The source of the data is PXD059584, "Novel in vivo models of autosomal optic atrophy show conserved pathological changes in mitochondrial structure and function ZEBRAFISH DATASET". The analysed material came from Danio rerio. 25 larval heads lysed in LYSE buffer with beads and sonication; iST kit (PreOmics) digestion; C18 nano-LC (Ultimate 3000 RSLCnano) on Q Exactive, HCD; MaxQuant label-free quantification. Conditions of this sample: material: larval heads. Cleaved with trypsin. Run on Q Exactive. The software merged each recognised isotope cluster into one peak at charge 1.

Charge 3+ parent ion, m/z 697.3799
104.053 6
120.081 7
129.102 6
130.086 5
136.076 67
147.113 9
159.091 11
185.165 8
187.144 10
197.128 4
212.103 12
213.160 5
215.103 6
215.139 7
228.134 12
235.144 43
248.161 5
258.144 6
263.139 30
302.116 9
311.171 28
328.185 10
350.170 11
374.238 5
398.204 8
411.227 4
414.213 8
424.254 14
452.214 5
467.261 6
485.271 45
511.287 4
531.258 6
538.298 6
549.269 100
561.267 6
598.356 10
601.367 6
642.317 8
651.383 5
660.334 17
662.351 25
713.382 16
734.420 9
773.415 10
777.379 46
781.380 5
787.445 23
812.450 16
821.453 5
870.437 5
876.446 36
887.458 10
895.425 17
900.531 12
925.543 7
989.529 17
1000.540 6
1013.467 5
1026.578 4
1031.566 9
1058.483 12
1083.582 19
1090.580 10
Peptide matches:
  VYSPNVLNLTLVDLPGM[Oxidation]TK (99%)
Elemental formula: C94H156N22O29S
Calculated monoisotopic mass: 2089.1129 Da
Precursor error: +2.4 ppm
Share of listed intensity explained: 82%
Order not fixed by the main ion series: V1-Y2, P4-N5, G16-M17
Peak labels: Imm-M = 104.053 | y1-H2O = 129.102 | y1-NH3 = 130.086 | Imm-Y = 136.076 | y1 = 147.113 | internal VL-CO = 185.165 | internal LT-CO = 187.144 | internal LT-H2O = 197.128 | internal PN = 212.103 | internal VL = 213.160 | internal VD = 215.103 | internal LT = 215.139 | internal LN = 228.134 | a2 = 235.144 | y2 = 248.161 | b2 = 263.139 | internal PGM[Oxidation] = 302.116 | internal PNV = 311.171 | internal LVD = 328.185 | b3 = 350.170 | internal SPNV = 398.204 | internal PNVL = 424.254 | y4 = 452.214 | y5-CH4SO = 485.271 | y5-H2O = 531.258 | internal PNVLN = 538.298 | y5 = 549.269 | b5 = 561.267 | y6-CH4SO = 598.356 | b6-H2O = 642.317 | internal PNVLNL = 651.383 | b6 = 660.334 | y6 = 662.351 | y7-CH4SO = 713.382 | b7 = 773.415 | y7 = 777.379 | y8-CH4SO = 812.450 | b8-NH3 = 870.437 | y8 = 876.446 | b8 = 887.458 | y9 = 989.529 | b9 = 1000.540 | y10-CH4SO = 1026.578 | b10-H2O = 1083.582 | y10 = 1090.580